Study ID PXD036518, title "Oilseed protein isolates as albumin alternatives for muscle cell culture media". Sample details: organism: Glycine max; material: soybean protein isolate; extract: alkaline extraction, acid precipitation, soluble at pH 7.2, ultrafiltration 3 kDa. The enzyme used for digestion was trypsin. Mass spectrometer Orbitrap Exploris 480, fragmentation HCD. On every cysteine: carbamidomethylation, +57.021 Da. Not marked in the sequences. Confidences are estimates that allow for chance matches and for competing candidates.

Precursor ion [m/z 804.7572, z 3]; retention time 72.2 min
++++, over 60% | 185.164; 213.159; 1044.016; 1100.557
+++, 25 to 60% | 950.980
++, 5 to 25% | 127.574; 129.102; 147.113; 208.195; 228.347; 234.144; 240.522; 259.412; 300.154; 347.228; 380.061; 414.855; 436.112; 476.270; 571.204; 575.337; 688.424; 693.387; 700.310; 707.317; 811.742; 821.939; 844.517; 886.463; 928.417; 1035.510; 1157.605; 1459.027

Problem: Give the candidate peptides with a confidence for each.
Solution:
  VLLGEEEEQRQQEGVIVELSK | 0.99

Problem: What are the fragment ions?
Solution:
* 129.102 = y1-H2O
* 147.113 = y1
* 185.164 = a2
* 213.159 = b2
* 234.144 = y2
* 300.154 = internal-LGE
* 347.228 = y3
* 476.270 = y4
* 575.337 = y5
* 688.424 = y6
* 693.387 = y12^2+
* 821.939 = y14^2+
* 844.517 = y8
* 886.463 = y15^2+
* 950.980 = y16^2+
* 1035.510 = y18-NH3^2+
* 1044.016 = y18^2+
* 1100.557 = y19^2+

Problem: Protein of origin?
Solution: Beta-conglycinin beta subunit 2 (CG-4, F7J077, Glycine max), residues 195 to 215.